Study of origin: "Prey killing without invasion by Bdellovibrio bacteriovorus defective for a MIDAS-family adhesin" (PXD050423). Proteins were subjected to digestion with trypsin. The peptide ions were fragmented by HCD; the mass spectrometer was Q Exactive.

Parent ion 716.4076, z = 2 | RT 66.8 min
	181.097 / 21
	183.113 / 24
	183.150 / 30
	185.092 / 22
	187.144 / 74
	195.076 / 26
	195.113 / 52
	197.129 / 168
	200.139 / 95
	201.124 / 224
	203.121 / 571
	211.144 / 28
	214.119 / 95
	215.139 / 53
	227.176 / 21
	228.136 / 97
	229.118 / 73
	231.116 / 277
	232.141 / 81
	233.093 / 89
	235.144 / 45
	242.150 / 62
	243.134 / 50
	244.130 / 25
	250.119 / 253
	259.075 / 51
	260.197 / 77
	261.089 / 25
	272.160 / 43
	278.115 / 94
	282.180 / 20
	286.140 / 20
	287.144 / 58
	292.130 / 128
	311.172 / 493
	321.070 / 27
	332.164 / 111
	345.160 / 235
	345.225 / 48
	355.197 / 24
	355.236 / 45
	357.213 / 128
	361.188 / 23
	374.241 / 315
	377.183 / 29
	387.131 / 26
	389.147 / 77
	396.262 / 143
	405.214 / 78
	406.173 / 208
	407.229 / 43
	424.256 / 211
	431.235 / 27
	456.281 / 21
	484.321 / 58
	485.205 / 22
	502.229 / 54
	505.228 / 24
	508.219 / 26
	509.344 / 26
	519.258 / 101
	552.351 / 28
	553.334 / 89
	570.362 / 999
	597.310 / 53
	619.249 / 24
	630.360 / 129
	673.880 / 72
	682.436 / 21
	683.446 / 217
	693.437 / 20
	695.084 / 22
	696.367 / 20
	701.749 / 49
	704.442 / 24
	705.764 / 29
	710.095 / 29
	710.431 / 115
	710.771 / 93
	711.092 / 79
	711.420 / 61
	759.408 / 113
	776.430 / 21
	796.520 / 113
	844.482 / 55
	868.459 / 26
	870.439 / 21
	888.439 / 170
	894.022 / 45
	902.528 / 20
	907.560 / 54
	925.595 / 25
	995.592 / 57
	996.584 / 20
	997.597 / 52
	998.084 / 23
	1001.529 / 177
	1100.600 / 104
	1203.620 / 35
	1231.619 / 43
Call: MVNYQLIPVNLK [almost certain]
Formula: C66H110N16O17S
Theoretical neutral mass: 1430.7956 Da
Precursor error: +3.6 ppm
Share of listed intensity explained: 46%
Bonds covered: 7 of 11
Precursor neutral mass: 1430.801 Da
Order not fixed by the main ion series: M1-V2, Q5-L6, P8-V9, L11-K12
Annotation:
a2: 203.121
b2: 231.116
y2: 260.197
PVN internal: 311.172
b3: 345.160
QLI internal: 355.236
y3-NH3: 357.213
y3: 374.241
VNY internal: 377.183
YQL internal: 405.214
NYQ internal: 406.173
IPVN internal: 424.256
y4-NH3: 456.281
b4: 508.219
NYQL internal: 519.258
y5-NH3: 553.334
y5: 570.362
b5-NH3: 619.249
y6: 683.446
y8-NH3: 907.560